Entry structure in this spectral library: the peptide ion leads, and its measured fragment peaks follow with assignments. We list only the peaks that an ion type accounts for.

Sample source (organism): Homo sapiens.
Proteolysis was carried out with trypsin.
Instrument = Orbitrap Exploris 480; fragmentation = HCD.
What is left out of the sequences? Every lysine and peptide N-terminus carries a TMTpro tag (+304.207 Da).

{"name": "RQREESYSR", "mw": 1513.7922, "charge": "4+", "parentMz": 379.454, "peaks": [[112.087, 166, "Imm-R-17"], [136.076, 324, "Imm-Y"], [157.109, 41, "y1-18"], [158.093, 102, "y1-17"], [175.119, 400, "y1"], [231.162, 23, "b1^2"], [245.124, 51, "y2-17"], [262.151, 139, "y2"], [305.215, 999, "intact tag"], [364.728, 28, "b3-17^2"], [425.214, 78, "y3"], [429.249, 44, "b4-17^2"], [493.771, 31, "b5-17^2"], [512.246, 123, "y4"], [527.749, 41, "y8^2"], [641.288, 40, "y5"], [770.333, 29, "y6"]]}
Reliability: 99%

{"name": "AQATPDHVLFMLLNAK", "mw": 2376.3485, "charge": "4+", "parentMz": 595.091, "peaks": [[110.071, 372, "Imm-H"], [120.081, 265, "Imm-F"], [185.092, 75, "internal-PD-28"], [213.087, 92, "internal-PD"], [228.135, 37, "internal-LN"], [305.215, 135, "intact tag"], [350.147, 51, "internal-PDH"], [376.252, 54, "b1"], [449.214, 34, "internal-PDHV"], [451.320, 582, "y1"], [465.245, 114, "internal-DHVL"], [504.266, 94, "b7-18^2"], [513.270, 999, "b7^2"], [522.357, 325, "y2"], [553.801, 80, "b8-18^2"], [562.804, 795, "b8^2"], [575.347, 93, "b3"], [610.344, 73, "b9-18^2"], [619.344, 614, "b9^2"], [636.400, 239, "y3"], [676.395, 224, "b4"], [692.880, 271, "b10^2"], [709.370, 33, "internal-PDHVLF"], [732.456, 55, "y4-17"], [758.401, 41, "b11^2"], [888.474, 271, "b6"], [1025.534, 47, "b7"]]}
Reliability: 99%

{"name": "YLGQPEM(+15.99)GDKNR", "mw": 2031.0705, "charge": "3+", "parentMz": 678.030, "peaks": [[112.087, 234, "Imm-R-17"], [136.076, 494, "Imm-Y"], [158.093, 179, "y1-17"], [175.119, 999, "y1"], [305.215, 990, "intact tag"], [361.236, 179, "y3^2"], [440.283, 350, "a1"], [468.278, 696, "b1"], [581.362, 465, "b2"], [638.384, 370, "b3"], [656.697, 300, "p-64^3"], [721.464, 272, "y3"], [738.446, 191, "a4"], [766.441, 656, "b4"], [1202.645, 741, "y8-64"], [1387.725, 250, "y10-64"]]}
Reliability: 99%